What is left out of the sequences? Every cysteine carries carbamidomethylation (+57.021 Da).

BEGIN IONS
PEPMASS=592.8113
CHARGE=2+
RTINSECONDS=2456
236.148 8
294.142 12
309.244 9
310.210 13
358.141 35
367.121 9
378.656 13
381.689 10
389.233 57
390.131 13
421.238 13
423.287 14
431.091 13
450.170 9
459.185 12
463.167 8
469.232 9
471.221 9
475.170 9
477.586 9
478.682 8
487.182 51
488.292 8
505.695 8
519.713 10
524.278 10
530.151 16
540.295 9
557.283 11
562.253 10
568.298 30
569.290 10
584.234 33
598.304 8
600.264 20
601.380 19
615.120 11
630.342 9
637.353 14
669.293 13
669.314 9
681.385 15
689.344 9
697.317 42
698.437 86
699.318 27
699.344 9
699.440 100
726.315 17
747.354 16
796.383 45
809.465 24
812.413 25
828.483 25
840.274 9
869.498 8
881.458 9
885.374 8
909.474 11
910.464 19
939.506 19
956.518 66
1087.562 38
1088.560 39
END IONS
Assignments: 389.233 [y3 +IEK], 601.380 [y5 +LV], 698.437 [y6 +P], 956.518 [y8 +EE], 1087.562 [y9 +M], 358.141 [b3 +PME], 487.182 [b4 +E], 584.234 [b5 +P], 697.317 [b6 +L], 796.383 [b7 +V], 909.474 [b8 +I], 809.465 [y7-H2O], 939.506 [y8-NH3], 459.185 [a4], 310.210 [internal-PLV], 390.131 [internal-MEE], 1088.560 [y9 13C]
Putative peptide: PMEEPLVIEK 99%
Chemical formula: C53H89N11O17S
Error: -6.6 ppm
Explained intensity: 47%
Bonds covered: 8 of 9
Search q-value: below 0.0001
Order taken from the database: E9-K10

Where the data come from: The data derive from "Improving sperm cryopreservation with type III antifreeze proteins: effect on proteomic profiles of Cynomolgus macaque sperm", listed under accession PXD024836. The sample was digested using trypsin. The mass spectrometer was timsTOF Pro.